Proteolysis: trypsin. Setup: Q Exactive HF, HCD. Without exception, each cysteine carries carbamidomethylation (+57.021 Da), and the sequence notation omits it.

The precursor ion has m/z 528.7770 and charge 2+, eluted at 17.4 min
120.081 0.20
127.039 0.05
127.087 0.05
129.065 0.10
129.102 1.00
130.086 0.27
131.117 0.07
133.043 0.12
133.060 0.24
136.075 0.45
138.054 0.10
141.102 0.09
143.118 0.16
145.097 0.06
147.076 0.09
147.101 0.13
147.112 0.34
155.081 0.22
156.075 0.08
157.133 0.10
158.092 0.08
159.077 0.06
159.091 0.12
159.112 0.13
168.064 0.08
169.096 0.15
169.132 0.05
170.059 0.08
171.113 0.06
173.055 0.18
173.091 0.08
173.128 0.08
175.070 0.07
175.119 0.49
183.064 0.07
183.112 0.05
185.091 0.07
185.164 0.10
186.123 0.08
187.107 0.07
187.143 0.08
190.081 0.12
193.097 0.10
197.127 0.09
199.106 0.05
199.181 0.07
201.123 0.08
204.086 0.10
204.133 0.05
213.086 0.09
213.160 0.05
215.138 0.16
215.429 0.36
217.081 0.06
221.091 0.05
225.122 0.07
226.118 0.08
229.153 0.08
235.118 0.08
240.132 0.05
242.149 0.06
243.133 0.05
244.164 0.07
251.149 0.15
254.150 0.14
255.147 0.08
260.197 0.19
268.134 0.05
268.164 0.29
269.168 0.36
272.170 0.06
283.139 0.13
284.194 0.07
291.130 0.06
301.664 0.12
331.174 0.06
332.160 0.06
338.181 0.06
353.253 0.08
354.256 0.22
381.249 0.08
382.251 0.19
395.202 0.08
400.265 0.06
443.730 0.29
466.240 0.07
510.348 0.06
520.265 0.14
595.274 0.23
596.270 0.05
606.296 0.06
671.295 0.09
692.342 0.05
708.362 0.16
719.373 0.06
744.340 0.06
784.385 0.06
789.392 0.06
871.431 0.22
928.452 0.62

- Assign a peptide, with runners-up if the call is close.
  KGYLEQYR
Match probability: 99%
Not ruled out: none

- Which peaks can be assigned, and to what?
  * 928.452 = y7+
* 175.119 = y1+
* 136.075 = imm(Y)
* 871.431 = y6+
* 708.362 = y5+
* 169.096 = b2-NH3+
* 520.265 = p-NH3++
* 186.123 = b2+
* 158.092 = y1-NH3+
* 466.240 = y3+
* 331.174 = b3-H2O+
* 338.181 = y2+
* 719.373 = b6+
* 332.160 = b3-NH3+

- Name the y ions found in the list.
  y1, y2, y3, y5, y6 and y7.

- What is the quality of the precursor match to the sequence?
  Compared with the calculated m/z (528.7773), the error amounts to -0.5 ppm.

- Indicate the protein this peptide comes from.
  Svs2 protein (Semg1, Q3B802), residues 337 to 344; it is shared, with other genes numbering 1.